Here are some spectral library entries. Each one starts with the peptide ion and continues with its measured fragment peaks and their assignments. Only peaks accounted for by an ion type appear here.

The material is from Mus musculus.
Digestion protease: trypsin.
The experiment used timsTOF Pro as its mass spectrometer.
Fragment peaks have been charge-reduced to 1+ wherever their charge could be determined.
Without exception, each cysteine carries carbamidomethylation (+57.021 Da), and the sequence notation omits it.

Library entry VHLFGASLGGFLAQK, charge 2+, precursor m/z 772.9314
237.13 90 b2
257.16 14 y2-H2O
258.14 16 y2-NH3
313.18 11 internal LAQ
332.21 13 b3-H2O
346.21 38 y3
350.22 210 b3
398.21 12 internal HLF
459.29 42 y4
469.29 12 a4
497.28 66 b4
526.31 15 a5
554.31 18 b5
625.34 87 b6
663.38 19 y6
720.40 115 y7
825.46 28 b8
833.49 51 y8
920.52 77 y9
939.50 23 b10
1048.58 141 y11
1086.57 39 b11
1195.64 141 y12
1270.69 13 b13
1308.73 118 y13
1427.76 21 y14-H2O
1445.78 249 y14
1544.85 999 precursor
Assignment confidence: almost certain

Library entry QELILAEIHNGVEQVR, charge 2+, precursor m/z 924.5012
371.19 33 b3
484.28 17 b4
687.38 12 y6
797.44 21 b7
801.42 35 y7
938.48 40 y8
1051.56 16 y9
1180.60 18 y10
1251.64 30 y11
1364.72 21 y12
1477.81 12 y13
1590.89 18 y14
1847.99 999 precursor
Assignment confidence: almost certain

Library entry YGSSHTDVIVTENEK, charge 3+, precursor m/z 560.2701
276.16 18 y2
390.19 62 y3
441.17 20 internal SHTD
474.18 45 internal TENE
519.24 140 y4
532.21 54 b5
620.29 999 y5
701.34 55 y6-H2O
719.35 837 y6
748.29 348 b7
819.36 214 a8
829.34 47 b8-H2O
832.44 260 y7
847.36 670 b8
932.45 72 a9
960.44 300 b9
1147.57 40 y10
1266.62 24 y11-H2O
1371.66 92 y12
1458.70 172 y13
1497.72 160 y14-H2O
1515.72 495 y14
Assignment confidence: almost certain

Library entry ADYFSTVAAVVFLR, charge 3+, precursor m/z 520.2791
242.15 47 internal VAA
283.14 49 internal YF-CO
311.14 22 internal YF
341.22 39 internal VAAV
350.13 96 b3
398.17 24 internal YFS
418.24 92 y3-NH3
435.27 388 y3
469.21 88 a4
497.20 51 b4
517.31 40 y4-NH3
534.34 999 y4
633.41 629 y5
667.27 134 b6-H2O
685.28 46 b6
704.44 591 y6
766.34 106 b7-H2O
775.48 798 y7
855.38 43 b8
874.55 95 y8
957.58 33 y9-H2O
975.59 63 y9
1062.63 49 y10
Assignment confidence: almost certain